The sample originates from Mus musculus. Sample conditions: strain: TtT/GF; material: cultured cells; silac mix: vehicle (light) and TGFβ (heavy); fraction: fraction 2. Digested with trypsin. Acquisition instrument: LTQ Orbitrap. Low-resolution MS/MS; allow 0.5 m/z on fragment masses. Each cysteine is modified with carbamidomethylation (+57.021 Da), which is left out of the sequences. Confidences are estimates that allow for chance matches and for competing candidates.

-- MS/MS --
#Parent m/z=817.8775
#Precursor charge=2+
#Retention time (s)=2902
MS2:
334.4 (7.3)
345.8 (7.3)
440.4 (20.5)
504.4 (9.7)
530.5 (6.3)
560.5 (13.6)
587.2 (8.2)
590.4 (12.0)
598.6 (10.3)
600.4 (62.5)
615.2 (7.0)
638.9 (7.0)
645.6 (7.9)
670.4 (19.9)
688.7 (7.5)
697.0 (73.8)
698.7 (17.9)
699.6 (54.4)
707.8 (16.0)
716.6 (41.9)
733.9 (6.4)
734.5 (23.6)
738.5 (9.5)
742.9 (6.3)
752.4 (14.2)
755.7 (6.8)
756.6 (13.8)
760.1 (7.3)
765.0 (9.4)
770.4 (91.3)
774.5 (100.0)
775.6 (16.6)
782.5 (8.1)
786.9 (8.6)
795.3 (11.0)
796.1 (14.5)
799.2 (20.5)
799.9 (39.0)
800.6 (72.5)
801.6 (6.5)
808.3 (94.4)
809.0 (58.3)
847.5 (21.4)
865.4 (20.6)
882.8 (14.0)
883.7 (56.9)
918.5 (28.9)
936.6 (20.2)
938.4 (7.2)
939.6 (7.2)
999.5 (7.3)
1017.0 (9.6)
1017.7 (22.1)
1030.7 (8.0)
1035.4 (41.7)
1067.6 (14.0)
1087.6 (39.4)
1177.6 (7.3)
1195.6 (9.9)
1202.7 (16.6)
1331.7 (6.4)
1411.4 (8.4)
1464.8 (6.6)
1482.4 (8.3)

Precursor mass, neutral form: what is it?
In daltons, 1633.740, from (m/z − 1.00728) × 2.

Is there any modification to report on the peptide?
Yes. What should be reported: a heavy SILAC label on K15.

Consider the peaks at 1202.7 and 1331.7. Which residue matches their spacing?
The spacing comes out at 129.0. That corresponds to glutamate (E), residue mass 129.0.

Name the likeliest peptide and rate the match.
AMTEDGFLAVCSEAK(+6) [0.99]

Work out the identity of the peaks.
440.4	y4
530.5	b5-H2O
587.2	b6-H2O
600.4	y5
699.6	y6
734.5	b7-H2O
752.4	b7
770.4	y7
782.5	y14++
809.0	precursor-H2O++
847.5	b8-H2O
865.4	b8
883.7	y8
918.5	b9-H2O
936.6	b9
1017.7	b10-H2O
1030.7	y9
1035.4	b10
1087.6	y10
1177.6	b11-H2O
1195.6	b11
1202.7	y11
1331.7	y12
1464.8	b14-H2O